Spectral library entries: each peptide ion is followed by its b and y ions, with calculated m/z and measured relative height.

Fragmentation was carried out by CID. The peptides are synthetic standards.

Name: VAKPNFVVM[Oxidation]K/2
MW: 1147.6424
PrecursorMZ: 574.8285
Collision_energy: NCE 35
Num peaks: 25
171.113 1 b2
294.148 4 y2
299.208 3 b3
320.180 1 y5^2
329.190 1 b6^2
377.202 1 y6^2
378.724 1 b7^2
393.217 4 y3
396.261 1 b4
425.728 2 y7^2
428.258 1 b8^2
489.776 51 y8^2
492.285 4 y4
501.776 2 b9^2
510.303 2 b5
525.294 14 y9^2
639.353 2 y5
657.372 3 b6
753.396 1 y6
756.440 4 b7
850.449 100 y7
855.509 6 b8
978.544 4 y8
1002.544 4 b9
1049.581 1 y9

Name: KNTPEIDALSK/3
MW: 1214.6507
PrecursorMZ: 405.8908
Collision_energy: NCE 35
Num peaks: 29
147.113 1 y1
174.118 1 y3^2
209.637 1 y4^2
221.126 1 b4^2
234.145 2 y2
243.145 2 b2
267.150 3 y5^2
285.648 6 b5^2
323.692 8 y6^2
342.190 7 b6^2
344.193 3 b3
347.229 3 y3
388.213 9 y7^2
399.703 100 b7^2
418.266 3 y4
435.222 2 b8^2
436.740 2 y8^2
441.246 1 b4
487.264 8 y9^2
533.293 13 y5
535.280 4 b10^2
544.285 3 y10^2
570.288 14 b5
646.377 7 y6
683.372 2 b6
775.420 1 y7
798.399 1 b7
869.436 1 b8
872.472 1 y8

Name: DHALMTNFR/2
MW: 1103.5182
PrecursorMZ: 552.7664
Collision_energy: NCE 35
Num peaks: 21
175.119 1 y1
219.111 1 b4^2
253.093 58 b2
322.187 3 y2
324.130 47 b3
335.155 1 b6^2
391.205 1 y6^2
392.176 1 b7^2
436.230 7 y3
437.214 25 b4
465.711 1 b8^2
495.253 39 y8^2
537.278 28 y4
568.255 11 b5
668.318 66 y5
669.302 21 b6
781.403 78 y6
783.345 3 b7
852.440 100 y7
930.414 2 b8
989.499 1 y8

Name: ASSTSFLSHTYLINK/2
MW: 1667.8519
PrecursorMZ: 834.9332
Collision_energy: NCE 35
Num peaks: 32
246.108 1 b3
261.156 2 y2
347.156 1 b4
374.240 3 y3
434.188 1 b5
487.324 5 y4
488.267 3 y8^2
510.243 1 b10^2
581.257 1 b6
618.343 2 y10^2
648.317 2 b12^2
650.387 5 y5
661.859 3 y11^2
694.341 2 b7
712.383 9 y12^2
751.435 8 y6
755.899 9 y13^2
781.373 100 b8
799.415 16 y14^2
888.494 5 y7
918.432 4 b9
975.526 13 y8
1019.479 4 b10
1088.610 12 y9
1182.543 3 b11
1235.678 5 y10
1295.627 6 b12
1322.710 3 y11
1408.711 9 b13
1423.758 1 y12
1510.790 1 y13
1522.754 2 b14

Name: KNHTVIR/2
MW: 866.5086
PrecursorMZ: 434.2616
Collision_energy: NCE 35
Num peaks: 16
175.119 27 y1
241.130 2 b4^2
243.145 33 b2
288.203 12 y2
290.664 10 b5^2
313.193 23 y5^2
347.206 6 b6^2
370.214 100 y6^2
380.204 9 b3
387.271 34 y3
481.252 9 b4
488.319 37 y4
580.320 4 b5
625.378 67 y5
693.404 12 b6
739.421 68 y6

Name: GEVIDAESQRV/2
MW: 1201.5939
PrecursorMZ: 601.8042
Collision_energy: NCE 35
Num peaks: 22
187.071 4 b2
274.187 21 y2
286.140 20 b3
345.182 7 y6^2
399.224 30 b4
402.246 23 y3
459.238 15 y8^2
489.278 37 y4
508.772 25 y9^2
514.251 19 b5
543.265 100 b10^2
573.293 16 y10^2
585.288 41 b6
618.321 21 y5
689.358 20 y6
714.330 16 b7
801.362 12 b8
804.385 58 y7
917.469 26 y8
929.421 23 b9
1016.537 4 y9
1085.522 2 b10

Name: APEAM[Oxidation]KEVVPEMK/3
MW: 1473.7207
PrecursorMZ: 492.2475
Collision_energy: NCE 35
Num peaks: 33
147.113 2 y1
169.097 10 b2
204.102 1 y3^2
252.628 7 y4^2
278.153 39 y2
298.140 6 b3
302.162 3 y5^2
322.657 3 b6^2
351.696 4 y6^2
369.177 3 b4
387.179 11 b7^2
407.196 2 y3
416.218 4 y7^2
436.713 38 b8^2
480.265 42 y8^2
486.247 45 b9^2
504.249 68 y4
516.212 8 b5
553.783 6 y9^2
589.301 25 y10^2
599.295 26 b11^2
603.317 22 y5
644.307 19 b6
653.823 100 y11^2
664.815 4 b12^2
702.349 56 y12^2
702.385 56 y6
773.350 6 b7
831.428 2 y7
872.418 7 b8
959.523 1 y8
971.487 11 b9
1197.582 1 b11